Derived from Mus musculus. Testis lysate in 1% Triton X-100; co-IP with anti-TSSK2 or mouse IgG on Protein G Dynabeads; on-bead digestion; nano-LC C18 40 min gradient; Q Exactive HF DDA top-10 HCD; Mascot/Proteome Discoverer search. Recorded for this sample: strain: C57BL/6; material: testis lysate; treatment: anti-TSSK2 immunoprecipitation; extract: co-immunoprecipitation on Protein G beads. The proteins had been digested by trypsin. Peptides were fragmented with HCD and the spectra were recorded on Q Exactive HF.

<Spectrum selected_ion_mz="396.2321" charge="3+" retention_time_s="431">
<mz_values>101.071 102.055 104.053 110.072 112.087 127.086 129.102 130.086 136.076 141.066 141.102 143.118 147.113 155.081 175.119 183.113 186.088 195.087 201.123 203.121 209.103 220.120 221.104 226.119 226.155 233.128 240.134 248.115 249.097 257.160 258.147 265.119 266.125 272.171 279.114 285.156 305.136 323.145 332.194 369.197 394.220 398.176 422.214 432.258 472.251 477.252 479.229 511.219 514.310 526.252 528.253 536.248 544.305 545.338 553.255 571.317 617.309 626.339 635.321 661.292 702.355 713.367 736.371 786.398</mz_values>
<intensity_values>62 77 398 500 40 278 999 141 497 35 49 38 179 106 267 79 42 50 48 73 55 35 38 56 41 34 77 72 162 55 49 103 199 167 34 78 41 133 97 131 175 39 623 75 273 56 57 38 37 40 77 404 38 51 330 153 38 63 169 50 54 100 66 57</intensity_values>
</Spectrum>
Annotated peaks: y1 147.113, y3 432.258, y4 545.338, b2 258.147, b5 571.317, y1-H2O 129.102, y1-NH3 130.086, b2-H2O 240.134, immonium E 102.055, immonium R-NH3 112.087
Interpretation: KEIEAAIERK
Posterior probability: 80%
Alternative assignments: LSRDPSIISAK, probability 5%
The evidence is split between these peptides.
Precursor neutral mass: 1185.674 Da